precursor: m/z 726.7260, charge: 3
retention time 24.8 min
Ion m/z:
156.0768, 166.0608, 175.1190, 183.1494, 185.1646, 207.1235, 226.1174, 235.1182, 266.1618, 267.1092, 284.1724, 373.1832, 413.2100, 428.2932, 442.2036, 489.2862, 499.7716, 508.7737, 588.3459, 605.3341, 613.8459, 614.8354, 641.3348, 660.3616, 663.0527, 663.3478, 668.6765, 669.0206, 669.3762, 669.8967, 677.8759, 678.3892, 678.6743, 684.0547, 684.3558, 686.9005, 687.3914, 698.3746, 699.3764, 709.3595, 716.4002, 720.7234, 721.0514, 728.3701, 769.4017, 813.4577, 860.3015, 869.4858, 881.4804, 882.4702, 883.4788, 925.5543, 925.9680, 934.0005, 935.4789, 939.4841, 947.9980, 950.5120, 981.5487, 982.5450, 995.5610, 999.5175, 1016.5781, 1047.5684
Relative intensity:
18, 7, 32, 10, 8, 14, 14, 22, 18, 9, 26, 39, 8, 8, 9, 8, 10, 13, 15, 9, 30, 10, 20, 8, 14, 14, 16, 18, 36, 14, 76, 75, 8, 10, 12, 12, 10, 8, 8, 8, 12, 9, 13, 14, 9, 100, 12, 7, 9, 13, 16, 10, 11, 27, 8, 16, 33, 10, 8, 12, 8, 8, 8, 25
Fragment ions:
  266.1618 y2-H2O
  284.1724 y2
  373.1832 b3
  413.2100 y3
  442.2036 b4-H2O
  499.7716 b9-H2O^2
  508.7737 b9^2
  605.3341 b11-NH3^2
  613.8459 b11^2
  669.3762 b12-NH3^2
  716.4002 y12^2
  720.7234 prec-H2O^3
  721.0514 prec-NH3^3
  883.4788 b16^2
  939.4841 b17-NH3^2
  947.9980 b17^2
  999.5175 b9-NH3
  1047.5684 y9-H2O
What it could be:
  RTDSLSSLRPIKVD[-18.0106]SQEHK [25%]
  RTDSLSSLRPIKVDS[-18.0106]QEHK [10%]
  something else [65%]
The site of the modification is ambiguous.
Observed mass: 2177.156 Da

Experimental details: This sample is of Mus musculus origin. Conditions of this sample: strain: C57BL/6J; material: retina; extract: global proteome (no glycan enrichment). Digestion was done with trypsin. These are HCD spectra acquired on LTQ Orbitrap Velos.